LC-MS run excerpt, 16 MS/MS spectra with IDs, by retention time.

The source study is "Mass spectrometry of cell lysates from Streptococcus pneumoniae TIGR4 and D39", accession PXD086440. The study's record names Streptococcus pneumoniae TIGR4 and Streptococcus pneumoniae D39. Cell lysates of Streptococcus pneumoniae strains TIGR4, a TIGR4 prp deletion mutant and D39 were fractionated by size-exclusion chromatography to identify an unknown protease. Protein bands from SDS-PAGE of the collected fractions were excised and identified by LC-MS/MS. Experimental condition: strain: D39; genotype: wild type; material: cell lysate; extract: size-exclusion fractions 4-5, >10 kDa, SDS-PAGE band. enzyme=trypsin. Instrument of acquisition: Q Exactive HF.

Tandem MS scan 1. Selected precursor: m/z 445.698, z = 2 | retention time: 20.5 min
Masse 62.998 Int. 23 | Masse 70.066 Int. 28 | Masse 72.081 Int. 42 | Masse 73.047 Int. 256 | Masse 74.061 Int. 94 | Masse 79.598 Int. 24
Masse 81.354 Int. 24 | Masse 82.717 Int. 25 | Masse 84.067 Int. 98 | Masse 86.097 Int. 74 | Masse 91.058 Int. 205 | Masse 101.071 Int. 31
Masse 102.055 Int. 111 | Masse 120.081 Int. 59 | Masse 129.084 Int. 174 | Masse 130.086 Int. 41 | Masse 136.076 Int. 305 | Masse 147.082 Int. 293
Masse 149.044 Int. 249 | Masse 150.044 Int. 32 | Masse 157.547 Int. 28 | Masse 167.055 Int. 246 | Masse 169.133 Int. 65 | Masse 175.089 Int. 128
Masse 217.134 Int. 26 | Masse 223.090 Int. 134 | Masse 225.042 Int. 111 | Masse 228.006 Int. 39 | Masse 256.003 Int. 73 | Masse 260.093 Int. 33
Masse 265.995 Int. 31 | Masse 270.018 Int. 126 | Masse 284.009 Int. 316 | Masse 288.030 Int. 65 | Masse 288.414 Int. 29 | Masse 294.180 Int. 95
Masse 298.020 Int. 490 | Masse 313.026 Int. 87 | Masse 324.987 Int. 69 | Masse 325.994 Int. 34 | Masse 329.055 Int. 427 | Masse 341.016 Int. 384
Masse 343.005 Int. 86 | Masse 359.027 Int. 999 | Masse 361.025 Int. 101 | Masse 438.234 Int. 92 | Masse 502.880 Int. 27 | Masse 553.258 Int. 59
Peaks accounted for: 294.180 = y2 +FK, 438.234 = y4 +GS, 553.258 = y5 +D, 130.086 = y1-NH3, 120.081 = F immonium, 136.076 = Y immonium
Potential peptides:
1. SSYDGSFK (0.90)

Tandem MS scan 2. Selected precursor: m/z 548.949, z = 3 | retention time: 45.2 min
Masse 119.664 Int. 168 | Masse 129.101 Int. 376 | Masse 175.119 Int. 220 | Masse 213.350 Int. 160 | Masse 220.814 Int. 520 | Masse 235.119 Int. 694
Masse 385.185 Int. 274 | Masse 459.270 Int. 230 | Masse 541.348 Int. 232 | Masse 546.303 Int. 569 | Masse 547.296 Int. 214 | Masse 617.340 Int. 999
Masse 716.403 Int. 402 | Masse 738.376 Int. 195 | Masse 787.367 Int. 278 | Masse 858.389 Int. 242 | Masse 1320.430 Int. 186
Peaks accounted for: 175.119 = y1 +R, 459.270 = y4 +GQV, 546.303 = y5 +S, 617.340 = y6 +A, 716.403 = y7 +V, 787.367 = b10, 858.389 = b11 +A
Potential peptides:
1. VPGGSSSGSAAAVASGQVR (0.90)

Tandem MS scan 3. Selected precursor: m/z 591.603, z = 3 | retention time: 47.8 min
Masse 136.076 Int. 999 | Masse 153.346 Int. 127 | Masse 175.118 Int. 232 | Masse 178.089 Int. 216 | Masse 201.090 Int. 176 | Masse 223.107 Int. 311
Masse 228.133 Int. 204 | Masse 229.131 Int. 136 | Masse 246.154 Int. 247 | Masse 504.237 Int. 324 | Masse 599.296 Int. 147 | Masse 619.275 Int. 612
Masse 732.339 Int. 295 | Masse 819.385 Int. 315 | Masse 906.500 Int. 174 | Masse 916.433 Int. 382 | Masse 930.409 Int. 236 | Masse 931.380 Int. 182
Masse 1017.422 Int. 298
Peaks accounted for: 175.118 = y1 +R, 246.154 = y2 +A, 504.237 = y4 +EE, 619.275 = y5 +D, 732.339 = y6 +L, 819.385 = y7 +S, 916.433 = y8 +P, 228.133 = b2 +IN, 229.131 = y2-NH3
Potential peptides:
1. INAEAENDPSLDEEAR (0.99)

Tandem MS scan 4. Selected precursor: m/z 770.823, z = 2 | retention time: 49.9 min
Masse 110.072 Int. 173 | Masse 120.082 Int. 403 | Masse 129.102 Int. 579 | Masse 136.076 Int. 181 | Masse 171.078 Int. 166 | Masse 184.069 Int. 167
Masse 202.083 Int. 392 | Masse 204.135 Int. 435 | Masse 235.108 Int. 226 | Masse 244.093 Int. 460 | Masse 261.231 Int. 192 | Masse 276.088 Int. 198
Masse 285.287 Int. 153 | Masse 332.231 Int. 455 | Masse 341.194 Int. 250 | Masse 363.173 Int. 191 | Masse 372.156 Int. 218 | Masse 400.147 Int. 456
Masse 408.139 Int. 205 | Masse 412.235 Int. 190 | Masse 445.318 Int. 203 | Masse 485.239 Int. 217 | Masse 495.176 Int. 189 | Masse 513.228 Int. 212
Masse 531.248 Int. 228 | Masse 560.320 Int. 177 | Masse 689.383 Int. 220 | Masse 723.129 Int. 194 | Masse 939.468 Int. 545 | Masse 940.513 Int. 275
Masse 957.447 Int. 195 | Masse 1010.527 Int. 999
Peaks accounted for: 204.135 = y2 +GK, 341.194 = y3 +H, 412.235 = y4 +A, 244.093 = b3 +AGD, 129.102 = y1-H2O, 957.447 = y9-CH4SO, 110.072 = H immonium, 120.082 = F immonium
Potential peptides:
1. AGDFEM(+15.99)ADFEAHGK (0.90)

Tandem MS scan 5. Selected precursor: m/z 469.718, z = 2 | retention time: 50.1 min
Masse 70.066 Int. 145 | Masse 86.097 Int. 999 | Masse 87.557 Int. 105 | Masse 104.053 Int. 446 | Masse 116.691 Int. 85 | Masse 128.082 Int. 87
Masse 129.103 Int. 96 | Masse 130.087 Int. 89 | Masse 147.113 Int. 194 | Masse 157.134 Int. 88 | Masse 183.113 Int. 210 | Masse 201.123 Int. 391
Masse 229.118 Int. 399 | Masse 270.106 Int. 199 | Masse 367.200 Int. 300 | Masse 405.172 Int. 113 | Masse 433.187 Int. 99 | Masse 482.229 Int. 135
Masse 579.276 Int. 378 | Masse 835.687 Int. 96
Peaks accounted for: 147.113 = y1 +K, 367.200 = y3 +GY, 482.229 = y4 +D, 579.276 = y5 +P, 229.118 = b2 +LD, 129.103 = y1-H2O, 130.087 = y1-NH3, 201.123 = a2, 270.106 = int PDG, 70.066 = P immonium, 86.097 = L/I immonium, 104.053 = M immonium
Potential peptides:
1. LDMPDGYK (0.99)

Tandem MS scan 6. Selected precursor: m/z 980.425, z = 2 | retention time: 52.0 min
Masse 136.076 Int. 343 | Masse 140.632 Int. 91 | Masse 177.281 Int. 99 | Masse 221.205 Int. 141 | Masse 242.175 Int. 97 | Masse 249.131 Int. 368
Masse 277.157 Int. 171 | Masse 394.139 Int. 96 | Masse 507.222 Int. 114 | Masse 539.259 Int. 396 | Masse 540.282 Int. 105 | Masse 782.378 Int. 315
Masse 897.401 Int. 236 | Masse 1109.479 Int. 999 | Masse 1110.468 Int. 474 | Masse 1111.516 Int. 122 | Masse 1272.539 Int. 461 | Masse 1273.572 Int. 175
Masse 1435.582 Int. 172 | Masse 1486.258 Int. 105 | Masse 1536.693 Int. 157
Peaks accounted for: 539.259 = y4, 782.378 = y6 +KD, 897.401 = y7 +D, 1109.479 = y9 +PD, 1272.539 = y10 +Y, 277.157 = b2 +LY, 507.222 = b4-H2O, 136.076 = Y immonium
Potential peptides:
1. LYM(+15.99)TYYPDDKDSYNR (0.90)

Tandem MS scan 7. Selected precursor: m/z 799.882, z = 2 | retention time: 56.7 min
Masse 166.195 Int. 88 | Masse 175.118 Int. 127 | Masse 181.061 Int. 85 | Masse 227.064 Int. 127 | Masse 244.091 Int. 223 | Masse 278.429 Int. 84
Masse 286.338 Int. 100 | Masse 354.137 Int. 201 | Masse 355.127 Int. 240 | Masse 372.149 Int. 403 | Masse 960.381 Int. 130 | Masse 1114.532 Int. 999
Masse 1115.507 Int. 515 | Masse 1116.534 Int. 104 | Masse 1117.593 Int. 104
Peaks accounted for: 175.118 = y1 +R, 1114.532 = y10, 244.091 = b2 +QD, 372.149 = b3 +Q, 227.064 = b2-NH3, 354.137 = b3-H2O, 355.127 = b3-NH3
Potential peptides:
1. QDQIPGEVFASHDR (0.90)

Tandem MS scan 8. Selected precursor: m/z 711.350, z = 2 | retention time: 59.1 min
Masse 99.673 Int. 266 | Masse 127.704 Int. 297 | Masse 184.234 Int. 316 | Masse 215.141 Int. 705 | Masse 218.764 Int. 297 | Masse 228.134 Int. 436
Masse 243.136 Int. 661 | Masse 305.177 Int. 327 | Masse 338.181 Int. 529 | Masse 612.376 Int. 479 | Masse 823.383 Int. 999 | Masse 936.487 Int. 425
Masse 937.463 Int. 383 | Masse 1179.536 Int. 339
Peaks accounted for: 338.181 = y2 +YR, 823.383 = y7, 936.487 = y8 +L, 243.136 = b2 +IE, 937.463 = b9-H2O, 215.141 = a2
Potential peptides:
1. IEDQLGEVAEYR (0.90)

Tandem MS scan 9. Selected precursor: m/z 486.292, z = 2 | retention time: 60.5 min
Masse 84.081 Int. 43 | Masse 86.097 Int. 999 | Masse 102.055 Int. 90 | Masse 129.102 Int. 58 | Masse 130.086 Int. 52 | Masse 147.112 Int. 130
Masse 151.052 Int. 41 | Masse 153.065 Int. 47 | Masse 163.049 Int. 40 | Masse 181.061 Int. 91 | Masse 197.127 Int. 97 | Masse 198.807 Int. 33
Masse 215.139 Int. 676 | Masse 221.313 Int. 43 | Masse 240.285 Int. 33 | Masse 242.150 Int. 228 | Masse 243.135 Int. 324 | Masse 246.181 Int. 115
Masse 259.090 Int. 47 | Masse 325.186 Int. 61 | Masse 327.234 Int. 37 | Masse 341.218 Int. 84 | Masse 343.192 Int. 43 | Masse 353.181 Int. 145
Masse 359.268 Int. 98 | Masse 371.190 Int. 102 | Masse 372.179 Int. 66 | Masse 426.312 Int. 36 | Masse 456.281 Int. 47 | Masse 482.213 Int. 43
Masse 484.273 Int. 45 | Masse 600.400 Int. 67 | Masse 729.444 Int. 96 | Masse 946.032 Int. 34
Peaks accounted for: 147.112 = y1 +K, 246.181 = y2 +V, 359.268 = y3 +L, 600.400 = y6 +IGA, 729.444 = y7 +E, 243.135 = b2 +LE, 372.179 = b3 +E, 129.102 = y1-H2O, 130.086 = y1-NH3, 215.139 = a2, 242.150 = int IGA, 259.090 = int EE, 341.218 = int GALV, 371.190 = int EIGA, 84.081 = K-NH3 immonium, 86.097 = L/I immonium, 102.055 = E immonium
Potential peptides:
1. LEEIGALVK (0.99)

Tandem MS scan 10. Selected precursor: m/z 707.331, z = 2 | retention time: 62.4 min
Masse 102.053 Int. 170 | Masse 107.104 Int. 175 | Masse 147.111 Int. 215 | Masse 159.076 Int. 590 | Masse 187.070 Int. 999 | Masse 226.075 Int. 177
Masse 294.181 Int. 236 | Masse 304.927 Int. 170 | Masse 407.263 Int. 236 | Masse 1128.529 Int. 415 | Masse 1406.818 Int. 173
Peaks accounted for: 147.111 = y1 +K, 294.181 = y2 +F, 407.263 = y3 +I, 1128.529 = y9, 187.070 = b2 +DA, 159.076 = a2, 102.053 = E immonium
Potential peptides:
1. DAVGEENYEIFK (0.90)

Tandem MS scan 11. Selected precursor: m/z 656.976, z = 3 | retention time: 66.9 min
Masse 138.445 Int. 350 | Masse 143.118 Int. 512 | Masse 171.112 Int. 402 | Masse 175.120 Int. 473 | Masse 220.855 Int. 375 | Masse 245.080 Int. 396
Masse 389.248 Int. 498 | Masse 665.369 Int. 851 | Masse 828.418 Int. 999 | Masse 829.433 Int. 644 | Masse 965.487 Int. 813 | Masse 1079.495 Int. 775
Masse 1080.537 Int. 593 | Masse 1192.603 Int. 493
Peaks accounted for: 175.120 = y1 +R, 389.248 = y3 +TI, 665.369 = y5 +FE, 828.418 = y6 +Y, 965.487 = y7 +H, 1192.603 = y9 +IN, 171.112 = b2 +VA, 143.118 = a2
Potential peptides:
1. VASM(+15.99)DEQINHYFETIR (0.90)

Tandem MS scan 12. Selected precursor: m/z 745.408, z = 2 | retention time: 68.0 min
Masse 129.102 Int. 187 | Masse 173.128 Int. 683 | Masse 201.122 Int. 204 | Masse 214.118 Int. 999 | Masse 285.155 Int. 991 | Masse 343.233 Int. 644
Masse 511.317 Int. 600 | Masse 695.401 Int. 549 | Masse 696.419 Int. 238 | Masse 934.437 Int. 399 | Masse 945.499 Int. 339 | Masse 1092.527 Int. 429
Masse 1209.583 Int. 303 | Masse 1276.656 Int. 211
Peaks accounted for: 343.233 = y3 +PVK, 511.317 = y5 +PA, 695.401 = y7 +PS, 945.499 = y9 +SY, 214.118 = b2 +VN, 285.155 = b3 +A, 129.102 = y1-H2O
Potential peptides:
1. VNALFSYPSPAPVK (0.90)

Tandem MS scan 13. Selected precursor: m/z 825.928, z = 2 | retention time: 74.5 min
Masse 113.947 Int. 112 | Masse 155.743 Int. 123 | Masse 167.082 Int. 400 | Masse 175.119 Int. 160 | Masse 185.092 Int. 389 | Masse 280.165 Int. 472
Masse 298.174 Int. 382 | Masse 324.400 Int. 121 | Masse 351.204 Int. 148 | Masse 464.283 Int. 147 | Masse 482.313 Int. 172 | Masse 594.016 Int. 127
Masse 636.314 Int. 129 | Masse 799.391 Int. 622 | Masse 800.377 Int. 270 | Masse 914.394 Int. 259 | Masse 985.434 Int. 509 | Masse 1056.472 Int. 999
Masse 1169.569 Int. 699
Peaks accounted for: 175.119 = y1 +R, 636.314 = y5, 914.394 = y7 +DY, 985.434 = y8 +A, 1056.472 = y9 +A, 1169.569 = y10 +L, 351.204 = b4-H2O, 464.283 = b5-H2O, 167.082 = int PS-H2O, 185.092 = int PS, 280.165 = int PSI-H2O, 298.174 = int PSI
Potential peptides:
1. IAPSILAADYANFER (0.90)

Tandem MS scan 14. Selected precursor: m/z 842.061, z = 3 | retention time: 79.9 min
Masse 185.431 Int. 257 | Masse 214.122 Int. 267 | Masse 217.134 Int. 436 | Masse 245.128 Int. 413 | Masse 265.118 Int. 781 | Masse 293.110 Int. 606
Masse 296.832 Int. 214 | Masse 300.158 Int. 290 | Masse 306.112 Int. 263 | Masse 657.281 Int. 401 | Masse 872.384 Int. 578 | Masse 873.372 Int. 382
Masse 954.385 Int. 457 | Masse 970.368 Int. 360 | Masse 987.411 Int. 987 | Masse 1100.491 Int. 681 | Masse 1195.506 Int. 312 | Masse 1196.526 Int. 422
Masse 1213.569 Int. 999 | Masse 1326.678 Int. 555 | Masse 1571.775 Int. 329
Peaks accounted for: 872.384 = y8, 987.411 = y9 +D, 1100.491 = y10 +I, 1213.569 = y11 +L, 293.110 = b2 +YE, 954.385 = b8, 265.118 = a2, 217.134 = int PF-CO, 245.128 = int PF, 306.112 = int TM(+15.99)G
Potential peptides:
1. YETM(+15.99)GLENPFILIDTNHDNSGK (0.90)

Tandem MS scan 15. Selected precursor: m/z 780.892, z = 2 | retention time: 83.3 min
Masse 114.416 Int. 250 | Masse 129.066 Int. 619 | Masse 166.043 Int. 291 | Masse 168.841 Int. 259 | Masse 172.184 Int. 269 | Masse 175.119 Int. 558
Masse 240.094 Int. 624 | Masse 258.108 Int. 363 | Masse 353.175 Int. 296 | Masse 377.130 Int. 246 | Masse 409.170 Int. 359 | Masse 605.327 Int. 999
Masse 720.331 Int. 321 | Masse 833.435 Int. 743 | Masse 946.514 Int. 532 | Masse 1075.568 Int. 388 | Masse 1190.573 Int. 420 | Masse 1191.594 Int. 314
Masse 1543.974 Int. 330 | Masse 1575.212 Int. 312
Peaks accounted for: 175.119 = y1 +R, 605.327 = y5, 833.435 = y7 +LD, 946.514 = y8 +I, 1075.568 = y9 +E, 1190.573 = y10 +D, 258.108 = b2 +EQ, 240.094 = b2-H2O, 353.175 = b3-H2O
Potential peptides:
1. EQLDEILDTLTDR (0.99)

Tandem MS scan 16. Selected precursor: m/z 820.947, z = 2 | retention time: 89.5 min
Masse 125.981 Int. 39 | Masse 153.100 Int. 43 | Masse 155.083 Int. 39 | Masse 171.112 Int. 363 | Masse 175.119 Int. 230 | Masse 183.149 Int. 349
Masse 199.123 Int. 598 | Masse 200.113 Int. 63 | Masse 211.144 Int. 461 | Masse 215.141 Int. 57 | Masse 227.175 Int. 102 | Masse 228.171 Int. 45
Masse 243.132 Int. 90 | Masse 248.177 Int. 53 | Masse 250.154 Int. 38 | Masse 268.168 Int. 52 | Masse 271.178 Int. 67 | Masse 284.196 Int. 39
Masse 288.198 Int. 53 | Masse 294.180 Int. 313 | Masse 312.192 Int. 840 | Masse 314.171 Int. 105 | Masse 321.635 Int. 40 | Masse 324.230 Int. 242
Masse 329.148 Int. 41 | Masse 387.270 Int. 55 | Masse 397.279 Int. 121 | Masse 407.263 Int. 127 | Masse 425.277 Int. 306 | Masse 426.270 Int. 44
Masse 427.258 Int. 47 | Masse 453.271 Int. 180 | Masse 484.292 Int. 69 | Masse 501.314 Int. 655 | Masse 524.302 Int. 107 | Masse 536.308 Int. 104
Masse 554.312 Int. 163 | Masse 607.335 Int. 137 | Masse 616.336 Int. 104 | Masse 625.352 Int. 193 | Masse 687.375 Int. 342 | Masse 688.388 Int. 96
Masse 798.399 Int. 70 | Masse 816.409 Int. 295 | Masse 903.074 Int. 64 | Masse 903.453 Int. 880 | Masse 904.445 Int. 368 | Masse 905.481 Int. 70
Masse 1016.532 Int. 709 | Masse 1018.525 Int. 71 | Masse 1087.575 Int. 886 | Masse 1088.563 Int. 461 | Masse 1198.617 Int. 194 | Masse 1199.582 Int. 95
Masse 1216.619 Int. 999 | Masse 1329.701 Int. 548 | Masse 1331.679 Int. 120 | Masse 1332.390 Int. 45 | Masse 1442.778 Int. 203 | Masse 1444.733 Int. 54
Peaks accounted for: 175.119 = y1 +R, 288.198 = y2 +L, 387.270 = y3 +V, 501.314 = y4 +N, 616.336 = y5 +D, 687.375 = y6 +A, 816.409 = y7 +E, 903.453 = y8 +S, 1016.532 = y9 +L, 1087.575 = y10 +A, 1216.619 = y11 +E, 1329.701 = y12 +L, 1442.778 = y13 +L, 312.192 = b3 +TPL, 425.277 = b4 +L, 554.312 = b5 +E, 625.352 = b6 +A, 271.178 = y2-NH3, 484.292 = y4-NH3, 798.399 = y7-H2O, 1198.617 = y11-H2O, 1199.582 = y11-NH3, 294.180 = b3-H2O, 407.263 = b4-H2O, 536.308 = b5-H2O, 607.335 = b6-H2O, 171.112 = a2, 284.196 = a3, 397.279 = a4, 183.149 = int PL-CO, 211.144 = int PL, 227.175 = int LL, 243.132 = int LE, 314.171 = int LEA, 453.271 = int PLLE, 524.302 = int PLLEA
Potential peptides:
1. TPLLEALSEADNVLR (0.99)